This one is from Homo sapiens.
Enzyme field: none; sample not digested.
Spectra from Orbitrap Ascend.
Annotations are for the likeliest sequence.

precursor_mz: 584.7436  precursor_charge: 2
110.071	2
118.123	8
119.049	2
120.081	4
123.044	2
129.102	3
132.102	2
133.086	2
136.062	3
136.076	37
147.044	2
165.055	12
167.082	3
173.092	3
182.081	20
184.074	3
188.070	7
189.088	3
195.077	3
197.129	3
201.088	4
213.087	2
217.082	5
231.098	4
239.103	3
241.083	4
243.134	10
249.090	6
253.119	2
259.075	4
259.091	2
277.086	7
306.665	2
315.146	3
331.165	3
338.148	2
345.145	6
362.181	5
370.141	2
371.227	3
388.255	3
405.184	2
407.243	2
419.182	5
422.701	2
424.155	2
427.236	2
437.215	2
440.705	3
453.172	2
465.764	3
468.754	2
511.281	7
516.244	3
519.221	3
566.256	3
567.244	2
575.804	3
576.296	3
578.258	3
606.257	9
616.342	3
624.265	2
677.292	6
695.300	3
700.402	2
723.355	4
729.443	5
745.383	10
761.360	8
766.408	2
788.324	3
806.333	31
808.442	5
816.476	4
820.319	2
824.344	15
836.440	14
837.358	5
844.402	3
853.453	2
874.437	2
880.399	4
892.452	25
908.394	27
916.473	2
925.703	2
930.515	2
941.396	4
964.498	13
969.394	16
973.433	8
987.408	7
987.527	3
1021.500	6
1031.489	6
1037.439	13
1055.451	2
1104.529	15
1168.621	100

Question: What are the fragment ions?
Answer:
- 182.081: y1
- 345.145: y2
- 259.091: b2
- 624.265: b5
- 695.300: b6
- 824.344: b7
- 987.408: b8
- 241.083: b2-H2O
- 606.257: b5-H2O
- 677.292: b6-H2O
- 806.333: b7-H2O
- 969.394: b8-H2O
- 231.098: a2
- 338.148: internal-HAE
- 437.215: internal-IDHA
- 453.172: internal-DHAE
- 110.071: imm(H)
- 136.076: imm(Y)

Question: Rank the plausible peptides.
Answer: EEIDHAEYY, very strong
Probably mixed in: M[+15.9949]EFERQAEI/2 at m/z 584.77, with y1 132.102, b2 277.086, b3 424.155, y5 616.342, y6 745.383, b6 837.358, y7 892.452, b7 908.394, y8 1021.500, b8 1037.439